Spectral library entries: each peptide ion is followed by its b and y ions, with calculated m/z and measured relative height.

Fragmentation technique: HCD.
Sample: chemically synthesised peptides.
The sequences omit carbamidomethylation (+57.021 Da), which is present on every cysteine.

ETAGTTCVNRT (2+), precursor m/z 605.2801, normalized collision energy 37
750.36 -> I=100 (y6)
649.31 -> I=83 (y5)
908.43 -> I=73 (y8)
979.46 -> I=61 (y9)
489.28 -> I=42 (y4)
390.21 -> I=39 (y3)
851.40 -> I=37 (y7)
231.10 -> I=16 (b2)
276.17 -> I=11 (y2)
325.16 -> I=6 (y5++)
375.68 -> I=3 (y6++)
1080.51 -> I=2 (y10)
120.07 -> I=1 (y1)

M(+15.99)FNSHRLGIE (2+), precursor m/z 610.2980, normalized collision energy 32
925.48 -> I=100 (y8)
811.44 -> I=66 (y7)
480.23 -> I=51 (b8++)
724.41 -> I=44 (y6)
536.77 -> I=39 (b9++)
536.78 -> I=39 (y9++)
587.35 -> I=34 (y5)
295.11 -> I=29 (b2)
1072.55 -> I=23 (y9)
148.06 -> I=19 (y1)
395.18 -> I=17 (b6++)
463.25 -> I=15 (y8++)
789.35 -> I=13 (b6)
409.15 -> I=7 (b3)
959.45 -> I=5 (b8)
496.19 -> I=5 (b4)
294.18 -> I=5 (y5++)
451.72 -> I=4 (b7++)
318.17 -> I=4 (y3)

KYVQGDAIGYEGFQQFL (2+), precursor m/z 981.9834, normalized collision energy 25
875.46 -> I=100 (b8)
842.90 -> I=64 (b15++)
916.44 -> I=44 (b16++)
279.17 -> I=43 (y2)
1095.55 -> I=33 (b10)
407.23 -> I=32 (y3)
1224.59 -> I=29 (b11)
762.38 -> I=27 (b7)
1088.50 -> I=25 (y9)
778.87 -> I=24 (b14++)
691.34 -> I=20 (b6)
391.23 -> I=20 (b3)
535.29 -> I=19 (y4)
932.48 -> I=15 (b9)
519.29 -> I=14 (b4)
868.42 -> I=13 (y7)
1428.68 -> I=13 (b13)
132.10 -> I=11 (y1)
714.84 -> I=11 (b13++)
1281.61 -> I=10 (b12)
739.38 -> I=10 (y6)
1201.59 -> I=7 (y10)
641.31 -> I=7 (b12++)
292.17 -> I=6 (b2)
1556.74 -> I=6 (b14)
1031.48 -> I=5 (y8)
576.31 -> I=4 (b5)
1272.63 -> I=2 (y11)
612.80 -> I=2 (b11++)

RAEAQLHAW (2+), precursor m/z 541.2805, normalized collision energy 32
403.72 -> I=100 (b7++)
669.37 -> I=84 (b6)
439.24 -> I=37 (b8++)
556.28 -> I=24 (b5)
806.43 -> I=14 (b7)
276.13 -> I=12 (y2)
205.10 -> I=10 (y1)
413.19 -> I=9 (y3)
278.65 -> I=3 (b5++)
428.23 -> I=3 (b4)
357.19 -> I=2 (b3)
877.46 -> I=2 (b8)
335.19 -> I=2 (b6++)
526.28 -> I=1 (y4)
725.37 -> I=1 (y6)
925.45 -> I=1 (y8)
228.15 -> I=1 (b2)

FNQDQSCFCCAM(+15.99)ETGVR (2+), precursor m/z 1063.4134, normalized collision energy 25
1099.43 -> I=100 (y9)
1493.56 -> I=85 (y12)
939.40 -> I=72 (y8)
331.21 -> I=67 (y3)
1406.53 -> I=66 (y11)
1246.50 -> I=60 (y10)
561.30 -> I=45 (y5)
932.86 -> I=45 (y15++)
505.20 -> I=42 (b4)
779.37 -> I=42 (y7)
432.26 -> I=42 (y4)
708.33 -> I=42 (y6)
175.12 -> I=34 (y1)
390.18 -> I=31 (b3)
262.12 -> I=28 (b2)
633.26 -> I=28 (b5)
1736.65 -> I=25 (y14)
1621.62 -> I=24 (y13)
1027.39 -> I=20 (b8)
880.33 -> I=18 (b7)
720.29 -> I=15 (b6)
989.88 -> I=14 (y16++)
1418.49 -> I=9 (b11)
274.19 -> I=8 (y2)
1187.42 -> I=8 (b9)
1795.62 -> I=7 (b14)
811.31 -> I=7 (y13++)
703.77 -> I=6 (y11++)
868.83 -> I=5 (y14++)
1694.57 -> I=5 (b13)

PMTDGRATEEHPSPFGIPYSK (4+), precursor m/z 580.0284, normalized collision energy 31
494.26 -> I=100 (y4)
454.75 -> I=70 (y8++)
908.49 -> I=66 (y8)
613.27 -> I=48 (b11++)
855.88 -> I=35 (b16++)
470.54 -> I=35 (b13+++)
234.14 -> I=33 (y2)
1088.47 -> I=33 (b10)
697.00 -> I=27 (y19+++)
740.68 -> I=27 (y20+++)
664.37 -> I=24 (y6)
705.31 -> I=22 (b13++)
229.10 -> I=19 (b2)
147.11 -> I=18 (y1)
811.43 -> I=18 (y7)
544.74 -> I=18 (b10++)
546.79 -> I=15 (y10++)
912.42 -> I=15 (b17++)
445.18 -> I=14 (b4)
624.98 -> I=14 (y17+++)
1092.57 -> I=10 (y10)
409.18 -> I=10 (b11+++)
995.52 -> I=10 (y9)
570.92 -> I=6 (b16+++)
498.26 -> I=5 (y9++)
397.21 -> I=5 (y3)
661.79 -> I=5 (b12++)
607.34 -> I=4 (y5)
959.43 -> I=4 (b9)
330.15 -> I=3 (b3)
663.32 -> I=3 (y18+++)
1225.53 -> I=3 (b11)
247.63 -> I=3 (y4++)
480.22 -> I=2 (b9++)
441.53 -> I=2 (b12+++)

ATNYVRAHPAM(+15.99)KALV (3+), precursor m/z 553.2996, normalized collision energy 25
373.22 -> I=100 (y7++)
743.40 -> I=59 (y13++)
457.24 -> I=58 (b8++)
913.46 -> I=45 (b8)
745.43 -> I=29 (y7)
714.36 -> I=25 (b13++)
173.09 -> I=22 (b2)
686.38 -> I=20 (y12++)
604.85 -> I=20 (y11++)
678.85 -> I=19 (b12++)
770.91 -> I=16 (b14++)
231.17 -> I=14 (y2)
705.37 -> I=13 (b6)
541.28 -> I=9 (b10++)
555.32 -> I=7 (y10++)
793.93 -> I=7 (y14++)
118.09 -> I=6 (y1)
614.80 -> I=5 (b11++)
287.14 -> I=5 (b3)
577.34 -> I=5 (y5)
776.40 -> I=5 (b7)
505.76 -> I=4 (b9++)
648.37 -> I=3 (y6)
450.20 -> I=2 (b4)
441.75 -> I=2 (y8++)
430.30 -> I=2 (y4)

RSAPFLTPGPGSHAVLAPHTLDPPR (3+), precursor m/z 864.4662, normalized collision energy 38
369.22 -> I=100 (y3)
175.12 -> I=32 (y1)
773.43 -> I=19 (b7)
1168.61 -> I=12 (b12)
653.34 -> I=10 (b13++)
672.38 -> I=8 (b6)
688.86 -> I=8 (b14++)
927.50 -> I=7 (b9)
932.49 -> I=7 (y8)
1081.58 -> I=5 (b11)
738.39 -> I=5 (b15++)
1215.68 -> I=5 (y11)
272.17 -> I=5 (y2)
158.09 -> I=3 (b3++)

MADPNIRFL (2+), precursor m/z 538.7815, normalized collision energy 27
759.45 -> I=100 (y6)
874.48 -> I=41 (y7)
380.23 -> I=35 (y6++)
945.52 -> I=25 (y8)
318.11 -> I=25 (b3)
203.08 -> I=22 (b2)
437.74 -> I=10 (y7++)
662.40 -> I=9 (y5)
435.27 -> I=9 (y3)
548.36 -> I=5 (y4)
132.10 -> I=3 (y1)
279.17 -> I=2 (y2)
798.39 -> I=2 (b7)
642.29 -> I=1 (b6)
529.21 -> I=1 (b5)
415.16 -> I=1 (b4)
473.23 -> I=1 (b8++)
331.70 -> I=1 (y5++)